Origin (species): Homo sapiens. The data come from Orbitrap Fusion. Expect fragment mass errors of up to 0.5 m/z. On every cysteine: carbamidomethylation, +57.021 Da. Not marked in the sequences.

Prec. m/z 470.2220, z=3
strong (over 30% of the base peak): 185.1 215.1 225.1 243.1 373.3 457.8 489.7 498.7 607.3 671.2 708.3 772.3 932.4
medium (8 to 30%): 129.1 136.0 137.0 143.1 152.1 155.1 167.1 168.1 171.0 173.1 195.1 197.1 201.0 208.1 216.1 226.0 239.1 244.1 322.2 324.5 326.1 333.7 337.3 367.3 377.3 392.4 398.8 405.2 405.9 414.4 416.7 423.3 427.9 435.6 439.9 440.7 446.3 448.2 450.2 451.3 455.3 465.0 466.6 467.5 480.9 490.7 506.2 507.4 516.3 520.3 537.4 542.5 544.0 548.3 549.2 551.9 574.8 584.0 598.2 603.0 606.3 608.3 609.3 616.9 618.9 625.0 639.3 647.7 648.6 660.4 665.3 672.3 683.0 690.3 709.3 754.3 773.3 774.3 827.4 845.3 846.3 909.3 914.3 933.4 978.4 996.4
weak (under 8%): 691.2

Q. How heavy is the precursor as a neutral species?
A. It comes to 1407.644 Da, via (m/z − 1.00728) × 3.

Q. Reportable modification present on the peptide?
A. Yes. Modification list: oxidation on M10 and a heavy SILAC label on R12.

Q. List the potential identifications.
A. LEAVSHTSDM[+15.9949]HR[+10.0083]
Chance of being right: 0.99

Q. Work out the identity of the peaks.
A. y(1) (185.1), a(2) (215.1), b(2)-H2O (225.1), b(2) (243.1), y(2) (322.2), y(7)(2+) (455.3), y(8)(2+) (498.7), y(9)(2+) (548.3), y(10)(2+) or y(4) (584.0), y(5) (671.2), y(5) 13C (672.3), y(6) (772.3), y(6) 13C (773.3), y(7) (909.3), y(8) (996.4)